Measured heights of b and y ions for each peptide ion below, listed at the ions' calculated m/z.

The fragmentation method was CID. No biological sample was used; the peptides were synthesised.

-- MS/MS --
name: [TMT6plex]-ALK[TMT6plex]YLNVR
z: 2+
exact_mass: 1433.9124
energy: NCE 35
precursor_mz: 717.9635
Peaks
Ion at 274.187, int. 6 <y2>; Ion at 301.207, int. 33 <b1>; Ion at 388.230, int. 5 <y3>; Ion at 414.291, int. 8 <b2>; Ion at 467.810, int. 12 <b4++>
Ion at 501.314, int. 10 <y4>; Ion at 511.321, int. 6 <y6++>; Ion at 524.352, int. 8 <b5++>; Ion at 567.863, int. 24 <y7++>; Ion at 581.373, int. 100 <b6++>
Ion at 630.908, int. 73 <b7++>; Ion at 664.378, int. 23 <y5>; Ion at 771.549, int. 20 <b3>; Ion at 934.613, int. 13 <b4>; Ion at 1021.636, int. 15 <y6>
Ion at 1047.697, int. 12 <b5>; Ion at 1134.720, int. 42 <y7>; Ion at 1161.740, int. 23 <b6>; Ion at 1260.808, int. 41 <b7>

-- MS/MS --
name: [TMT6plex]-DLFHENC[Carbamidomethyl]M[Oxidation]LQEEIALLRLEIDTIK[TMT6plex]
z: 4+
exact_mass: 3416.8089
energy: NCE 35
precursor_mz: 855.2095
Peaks
Ion at 345.197, int. 7 <b1>; Ion at 371.708, int. 11 <b4++>; Ion at 376.276, int. 26 <y1>; Ion at 436.229, int. 13 <b5++>; Ion at 458.281, int. 9 <b2>
Ion at 489.360, int. 11 <y2>; Ion at 493.251, int. 22 <b6++>; Ion at 505.322, int. 2 <y11+++>; Ion at 530.826, int. 2 <y7++>; Ion at 573.266, int. 28 <b7++>
Ion at 590.407, int. 39 <y3>; Ion at 605.350, int. 28 <b3>; Ion at 608.877, int. 11 <y8++>; Ion at 629.045, int. 2 <y14+++>; Ion at 646.784, int. 24 <b8++>
Ion at 665.419, int. 17 <y9++>; Ion at 671.731, int. 11 <y15+++>; Ion at 703.326, int. 35 <b9++>; Ion at 705.434, int. 20 <y4>; Ion at 709.426, int. 4 <y16+++>
Ion at 721.961, int. 30 <y10++>; Ion at 742.409, int. 37 <b4>; Ion at 757.479, int. 33 <y11++>; Ion at 758.438, int. 41 <y17+++>; Ion at 767.355, int. 39 <b10++>
Ion at 786.731, int. 4 <b17+++>; Ion at 811.781, int. 24 <y18+++>; Ion at 814.021, int. 61 <y12++>; Ion at 818.518, int. 37 <y5>; Ion at 824.426, int. 33 <b18+++>
Ion at 831.876, int. 28 <b11++>; Ion at 867.440, int. 22 <b19+++>; Ion at 871.451, int. 13 <b5>; Ion at 878.543, int. 50 <y13++>; Ion at 892.810, int. 4 <y20+++>
Ion at 896.398, int. 22 <b12++>; Ion at 905.135, int. 11 <b20+++>; Ion at 938.496, int. 11 <y21+++>; Ion at 943.064, int. 100 <y14++>; Ion at 947.561, int. 9 <y6>
Ion at 952.940, int. 11 <b13++>; Ion at 977.159, int. 7 <b22+++>; Ion at 985.494, int. 11 <b6>; Ion at 987.519, int. 4 <y22+++>; Ion at 988.458, int. 22 <b14++>
Ion at 1007.093, int. 30 <y15++>; Ion at 1014.854, int. 4 <b23+++>; Ion at 1025.214, int. 4 <y23+++>; Ion at 1045.000, int. 7 <b15++>; Ion at 1060.645, int. 9 <y7>
Ion at 1063.635, int. 50 <y16++>; Ion at 1101.542, int. 4 <b16++>; Ion at 1137.153, int. 9 <y17++>; Ion at 1145.525, int. 4 <b7>; Ion at 1179.593, int. 2 <b17++>
Ion at 1217.168, int. 15 <y18++>; Ion at 1236.135, int. 4 <b18++>; Ion at 1274.190, int. 15 <y19++>; Ion at 1292.560, int. 2 <b8>; Ion at 1300.656, int. 4 <b19++>
Ion at 1338.711, int. 4 <y20++>; Ion at 1405.644, int. 2 <b9>; Ion at 1407.241, int. 2 <y21++>; Ion at 1537.317, int. 4 <y23++>

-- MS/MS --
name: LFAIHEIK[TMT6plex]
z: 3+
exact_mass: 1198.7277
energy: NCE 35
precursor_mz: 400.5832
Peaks
Ion at 261.160, int. 10 <b2>; Ion at 376.276, int. 3 <y1>; Ion at 378.234, int. 4 <y4++>; Ion at 434.776, int. 4 <y5++>; Ion at 470.295, int. 100 <y6++>
Ion at 489.360, int. 1 <y2>; Ion at 543.829, int. 25 <y7++>

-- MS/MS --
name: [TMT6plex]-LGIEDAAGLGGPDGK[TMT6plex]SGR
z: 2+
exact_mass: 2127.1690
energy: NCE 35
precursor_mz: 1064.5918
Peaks
Ion at 343.254, int. 2 <b1>; Ion at 400.276, int. 4 <b2>; Ion at 513.360, int. 6 <b3>; Ion at 642.402, int. 12 <b4>; Ion at 686.381, int. 11 <y13++>
Ion at 733.452, int. 100 <y5>; Ion at 743.894, int. 3 <y14++>; Ion at 757.429, int. 60 <b5>; Ion at 828.466, int. 10 <b6>; Ion at 864.958, int. 1 <y16++>
Ion at 893.468, int. 4 <y17++>; Ion at 899.504, int. 14 <b7>; Ion at 945.531, int. 4 <y7>; Ion at 949.025, int. 1 <b16++>; Ion at 956.525, int. 14 <b8>
Ion at 977.536, int. 6 <b17++>; Ion at 1002.553, int. 7 <y8>; Ion at 1069.609, int. 8 <b9>; Ion at 1126.631, int. 8 <b10>; Ion at 1172.658, int. 3 <y10>
Ion at 1183.652, int. 5 <b11>; Ion at 1229.680, int. 11 <y11>; Ion at 1280.705, int. 1 <b12>; Ion at 1300.717, int. 6 <y12>; Ion at 1371.754, int. 52 <y13>
Ion at 1395.732, int. 71 <b13>; Ion at 1486.781, int. 17 <y14>; Ion at 1615.824, int. 5 <y15>; Ion at 1728.908, int. 2 <y16>; Ion at 1785.929, int. 6 <y17>
Ion at 1810.011, int. 1 <b15>; Ion at 1954.065, int. 3 <b17>

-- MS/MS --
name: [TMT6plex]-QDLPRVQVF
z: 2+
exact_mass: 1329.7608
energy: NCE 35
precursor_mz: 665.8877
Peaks
Ion at 358.229, int. 8 <b1>; Ion at 420.250, int. 11 <b5++>; Ion at 429.763, int. 75 <y7++>; Ion at 469.785, int. 5 <b6++>; Ion at 473.256, int. 100 <b2>
Ion at 487.277, int. 1 <y8++>; Ion at 533.814, int. 31 <b7++>; Ion at 583.348, int. 41 <b8++>; Ion at 586.340, int. 23 <b3>; Ion at 648.383, int. 33 <y5>
Ion at 745.436, int. 19 <y6>; Ion at 839.494, int. 1 <b5>; Ion at 858.520, int. 80 <y7>; Ion at 938.562, int. 1 <b6>; Ion at 973.547, int. 11 <y8>
Ion at 1066.621, int. 3 <b7>

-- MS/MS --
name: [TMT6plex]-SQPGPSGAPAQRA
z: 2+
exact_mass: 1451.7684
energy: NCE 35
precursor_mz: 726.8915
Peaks
Ion at 317.202, int. 10 <b1>; Ion at 427.728, int. 8 <y9++>; Ion at 445.261, int. 33 <b2>; Ion at 504.765, int. 1 <y11++>; Ion at 542.314, int. 14 <b3>
Ion at 599.335, int. 8 <b4>; Ion at 613.342, int. 2 <y6>; Ion at 670.363, int. 5 <y7>; Ion at 682.368, int. 16 <b12++>; Ion at 696.388, int. 1 <b5>
Ion at 757.395, int. 1 <y8>; Ion at 783.420, int. 4 <b6>; Ion at 840.441, int. 6 <b7>; Ion at 854.448, int. 10 <y9>; Ion at 911.469, int. 39 <y10>
Ion at 1008.531, int. 100 <b9>; Ion at 1079.568, int. 4 <b10>; Ion at 1136.581, int. 6 <y12>; Ion at 1207.627, int. 2 <b11>

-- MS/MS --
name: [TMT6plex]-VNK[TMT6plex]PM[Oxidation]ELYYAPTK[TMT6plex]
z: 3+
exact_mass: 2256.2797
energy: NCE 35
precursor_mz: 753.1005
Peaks
Ion at 376.276, int. 5 <y1>; Ion at 400.773, int. 5 <b3++>; Ion at 574.376, int. 100 <y3>; Ion at 587.339, int. 21 <b6++>; Ion at 643.881, int. 32 <b7++>
Ion at 645.413, int. 37 <y4>; Ion at 725.412, int. 58 <b8++>; Ion at 806.944, int. 42 <b9++>; Ion at 808.477, int. 26 <y5>; Ion at 842.463, int. 63 <b10++>
Ion at 971.540, int. 16 <y6>; Ion at 1084.624, int. 5 <y7>

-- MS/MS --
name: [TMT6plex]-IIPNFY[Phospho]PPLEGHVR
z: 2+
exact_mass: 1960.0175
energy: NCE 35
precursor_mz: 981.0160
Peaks
Ion at 343.254, int. 29 <b1>; Ion at 404.227, int. 1 <y7++>; Ion at 452.754, int. 1 <y8++>; Ion at 456.338, int. 76 <b2>; Ion at 468.268, int. 16 <y4>
Ion at 574.268, int. 1 <y9++>; Ion at 597.310, int. 8 <y5>; Ion at 647.803, int. 2 <y10++>; Ion at 667.434, int. 6 <b4>; Ion at 704.824, int. 3 <y11++>
Ion at 710.394, int. 3 <y6>; Ion at 753.350, int. 7 <y12++>; Ion at 807.447, int. 7 <y7>; Ion at 809.893, int. 9 <y13++>; Ion at 814.502, int. 10 <b5>
Ion at 844.426, int. 6 <b12++>; Ion at 893.960, int. 7 <b13++>; Ion at 904.500, int. 40 <y8>; Ion at 1057.532, int. 22 <b6>; Ion at 1147.530, int. 8 <y9>
Ion at 1154.585, int. 2 <b7>; Ion at 1251.638, int. 2 <b8>; Ion at 1294.598, int. 9 <y10>; Ion at 1364.722, int. 8 <b9>; Ion at 1408.641, int. 20 <y11>
Ion at 1493.764, int. 12 <b10>; Ion at 1505.694, int. 100 <y12>; Ion at 1618.778, int. 12 <y13>; Ion at 1687.845, int. 1 <b12>; Ion at 1786.913, int. 7 <b13>

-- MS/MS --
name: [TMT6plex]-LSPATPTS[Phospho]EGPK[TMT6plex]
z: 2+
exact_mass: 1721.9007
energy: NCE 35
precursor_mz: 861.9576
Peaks
Ion at 343.254, int. 38 <b1>; Ion at 376.276, int. 100 <y1>; Ion at 430.286, int. 90 <b2>; Ion at 464.223, int. 2 <y6++>; Ion at 473.328, int. 50 <y2>
Ion at 512.749, int. 38 <y7++>; Ion at 527.339, int. 12 <b3>; Ion at 530.350, int. 71 <y3>; Ion at 563.273, int. 12 <y8++>; Ion at 598.376, int. 24 <b4>
Ion at 598.792, int. 33 <y9++>; Ion at 647.318, int. 21 <y10++>; Ion at 659.393, int. 50 <y4>; Ion at 699.424, int. 86 <b5>; Ion at 796.477, int. 60 <b6>
Ion at 826.391, int. 50 <y5>; Ion at 897.524, int. 19 <b7>; Ion at 927.439, int. 21 <y6>; Ion at 1024.491, int. 40 <y7>; Ion at 1064.523, int. 50 <b8>
Ion at 1125.539, int. 14 <y8>; Ion at 1193.565, int. 14 <b9>; Ion at 1196.576, int. 19 <y9>; Ion at 1250.587, int. 12 <b10>; Ion at 1293.629, int. 40 <y10>
Ion at 1347.640, int. 33 <b11>; Ion at 1380.661, int. 17 <y11>

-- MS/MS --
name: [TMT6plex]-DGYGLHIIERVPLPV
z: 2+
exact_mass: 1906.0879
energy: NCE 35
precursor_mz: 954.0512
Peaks
Ion at 345.197, int. 10 <b1>; Ion at 402.219, int. 3 <b2>; Ion at 425.276, int. 1 <y4>; Ion at 493.269, int. 2 <b7++>; Ion at 524.344, int. 1 <y5>
Ion at 549.811, int. 3 <b8++>; Ion at 565.282, int. 6 <b3>; Ion at 586.861, int. 1 <y10++>; Ion at 614.332, int. 4 <b9++>; Ion at 622.303, int. 11 <b4>
Ion at 671.914, int. 3 <y12++>; Ion at 680.445, int. 16 <y6>; Ion at 692.383, int. 31 <b10++>; Ion at 735.387, int. 16 <b5>; Ion at 741.917, int. 23 <b11++>
Ion at 753.446, int. 3 <y13++>; Ion at 781.956, int. 11 <y14++>; Ion at 790.443, int. 25 <b12++>; Ion at 809.488, int. 16 <y7>; Ion at 846.985, int. 100 <b13++>
Ion at 872.446, int. 22 <b6>; Ion at 895.512, int. 31 <b14++>; Ion at 922.572, int. 51 <y8>; Ion at 985.530, int. 12 <b7>; Ion at 1035.656, int. 14 <y9>
Ion at 1098.615, int. 8 <b8>; Ion at 1172.715, int. 20 <y10>; Ion at 1227.657, int. 13 <b9>; Ion at 1285.799, int. 3 <y11>; Ion at 1342.821, int. 8 <y12>
Ion at 1383.758, int. 2 <b10>; Ion at 1482.827, int. 7 <b11>; Ion at 1505.884, int. 2 <y13>; Ion at 1562.905, int. 16 <y14>; Ion at 1692.964, int. 5 <b13>

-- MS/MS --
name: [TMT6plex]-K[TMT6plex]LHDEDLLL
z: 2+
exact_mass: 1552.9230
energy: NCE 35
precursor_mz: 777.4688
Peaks
Ion at 427.716, int. 2 <y7++>; Ion at 476.803, int. 21 <b4++>; Ion at 541.324, int. 8 <b5++>; Ion at 587.428, int. 4 <b1>; Ion at 598.837, int. 57 <b6++>
Ion at 655.379, int. 85 <b7++>; Ion at 700.512, int. 4 <b2>; Ion at 711.922, int. 100 <b8++>; Ion at 837.571, int. 2 <b3>; Ion at 854.425, int. 1 <y7>
Ion at 952.598, int. 2 <b4>; Ion at 967.509, int. 1 <y8>

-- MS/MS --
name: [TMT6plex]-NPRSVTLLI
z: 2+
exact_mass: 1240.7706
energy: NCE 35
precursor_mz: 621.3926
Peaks
Ion at 245.186, int. 6 <y2>; Ion at 342.703, int. 3 <b4++>; Ion at 344.213, int. 13 <b1>; Ion at 392.237, int. 2 <b5++>; Ion at 401.263, int. 2 <y7++>
Ion at 441.266, int. 1 <b2>; Ion at 442.761, int. 13 <b6++>; Ion at 459.318, int. 1 <y4>; Ion at 499.303, int. 71 <b7++>; Ion at 555.845, int. 100 <b8++>
Ion at 558.386, int. 2 <y5>; Ion at 597.367, int. 5 <b3>; Ion at 783.467, int. 3 <b5>; Ion at 884.515, int. 5 <b6>; Ion at 898.572, int. 39 <y8>
Ion at 997.599, int. 20 <b7>; Ion at 1110.683, int. 5 <b8>